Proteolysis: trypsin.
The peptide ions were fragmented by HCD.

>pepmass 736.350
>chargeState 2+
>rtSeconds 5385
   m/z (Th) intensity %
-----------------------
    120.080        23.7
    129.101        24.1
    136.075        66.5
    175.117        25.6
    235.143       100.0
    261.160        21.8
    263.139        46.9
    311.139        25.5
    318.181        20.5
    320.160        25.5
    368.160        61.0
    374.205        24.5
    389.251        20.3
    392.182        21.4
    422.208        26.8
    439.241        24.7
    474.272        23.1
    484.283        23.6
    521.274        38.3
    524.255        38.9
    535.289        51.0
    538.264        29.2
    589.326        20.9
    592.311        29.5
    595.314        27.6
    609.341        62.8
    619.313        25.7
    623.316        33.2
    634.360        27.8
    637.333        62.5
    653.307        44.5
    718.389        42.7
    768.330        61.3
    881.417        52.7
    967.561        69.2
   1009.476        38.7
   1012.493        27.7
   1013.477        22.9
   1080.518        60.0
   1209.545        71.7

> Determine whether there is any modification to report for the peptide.
No modification to report.

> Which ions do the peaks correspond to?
{"y1 +R": 175.12, "y5": 653.31, "y6 +D": 768.33, "y7 +L": 881.42, "y8 +Q": 1009.48, "y9 +A": 1080.52, "y10 +E": 1209.55, "b2 +YV": 263.14, "b3 +E": 392.18, "a2": 235.14, "immonium F": 120.08, "immonium Y": 136.08}

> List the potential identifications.
* YVEAQLDAFEMR [confident]

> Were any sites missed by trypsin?
Count: 0.

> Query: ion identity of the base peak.
For m/z 235.143, the assignment is a2: the first 2 residues (YV), charge 1+, minus CO.

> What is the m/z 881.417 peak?
m/z 881.417 = y7; the last 7 residues (LDAFEMR), charge 1+.